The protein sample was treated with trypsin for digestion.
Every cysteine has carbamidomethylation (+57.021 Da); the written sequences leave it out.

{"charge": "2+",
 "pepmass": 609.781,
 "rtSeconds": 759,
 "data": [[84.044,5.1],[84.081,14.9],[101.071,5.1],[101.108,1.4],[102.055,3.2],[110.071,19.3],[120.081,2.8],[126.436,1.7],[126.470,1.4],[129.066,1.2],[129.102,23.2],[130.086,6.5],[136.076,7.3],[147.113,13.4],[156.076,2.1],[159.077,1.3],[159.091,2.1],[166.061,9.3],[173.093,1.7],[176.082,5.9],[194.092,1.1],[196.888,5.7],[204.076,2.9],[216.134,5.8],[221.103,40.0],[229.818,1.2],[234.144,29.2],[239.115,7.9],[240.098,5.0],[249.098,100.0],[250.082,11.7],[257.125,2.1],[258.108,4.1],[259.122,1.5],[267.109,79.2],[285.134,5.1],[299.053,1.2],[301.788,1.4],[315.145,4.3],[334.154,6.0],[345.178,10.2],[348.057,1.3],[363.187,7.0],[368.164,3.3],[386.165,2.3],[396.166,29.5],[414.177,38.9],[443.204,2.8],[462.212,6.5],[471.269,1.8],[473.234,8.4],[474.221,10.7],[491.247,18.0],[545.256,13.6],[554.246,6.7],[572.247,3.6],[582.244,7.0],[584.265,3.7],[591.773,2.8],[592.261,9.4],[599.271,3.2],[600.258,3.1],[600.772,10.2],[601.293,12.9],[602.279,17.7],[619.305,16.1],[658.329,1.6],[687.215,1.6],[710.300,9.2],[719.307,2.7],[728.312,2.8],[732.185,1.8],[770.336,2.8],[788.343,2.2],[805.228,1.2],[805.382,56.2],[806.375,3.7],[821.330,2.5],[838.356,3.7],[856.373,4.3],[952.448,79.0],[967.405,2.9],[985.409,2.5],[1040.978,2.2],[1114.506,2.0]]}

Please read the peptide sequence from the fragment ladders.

The 2+ precursor at m/z 609.781 corresponds to a neutral mass of 1217.547 Da.

Starting from water plus a proton (19.018), the y series reads from the C-terminus:
y1 147.113: +128.095 = K
y2 234.144: +87.031 = S
y3 363.187: +129.043 = E
y4 491.247: +128.060 = Q
y5 619.305: +128.058 = Q
y6 805.382: +186.077 = W
y7 952.448: +147.066 = F
MH+ exceeds the last y ion by 266.11, corresponding to tentatively E + H, order unknown

b series, read from the N-terminus, beginning at a proton (1.007):
b2 267.109: +266.102 = tentatively E + H, order unknown
b3 414.177: +147.068 = F
b4 600.258: +186.081 = W
b5 728.312: +128.054 = Q
b6 856.373: +128.061 = Q
b7 985.409: +129.036 = E
Last b -> MH+ - H2O (whole peptide): 215.14 = tentatively K + S, order unknown

Partial sequence: [266.102]FWQQESK.

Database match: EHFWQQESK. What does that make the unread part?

266.102: EH, 266.102 by calculation
The peptide's calculated mass is 1217.547 Da.

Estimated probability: 0.99
Peak identities: b2-H2O at 249.098 | b2 at 267.109 | y7 at 952.448 | y6 at 805.382 | b3 at 414.177 | b3-H2O at 396.166 | y2 at 234.144 | y1-H2O at 129.102 | imm. H at 110.071 | y4 at 491.247 | y5-NH3 at 602.279 | y5 at 619.305 | imm. K-NH3 at 84.081 | y8^2+ at 545.256 | y1 at 147.113 | y5-H2O at 601.293 | y4-NH3 at 474.221 | y3-H2O at 345.178 | parent-H2O^2+ at 600.772 | b5-H2O at 710.300 | y4-H2O at 473.234 | a2 at 239.115 | y3 at 363.187 | b4-H2O at 582.244 | y1-NH3 at 130.086 | FWQ internal at 462.212 | FW internal at 334.154 | y2-H2O at 216.134 | imm. Q at 101.071 | HF internal at 285.134 | imm. E-H2O at 84.044 | QE-H2O internal at 240.098 | b6 at 856.373 | WQ internal at 315.145 | QE internal at 258.108 | b6-H2O at 838.356 | WQQE internal at 572.247 | a1 at 102.055 | HFWQ internal at 599.271 | b4 at 600.258 | b7-H2O at 967.405 | imm. F at 120.081 | WQQ internal at 443.204 | b5 at 728.312 | b7 at 985.409 | QQE internal at 386.165 | QQ internal at 257.125 | imm. W at 159.091 | imm. K at 101.108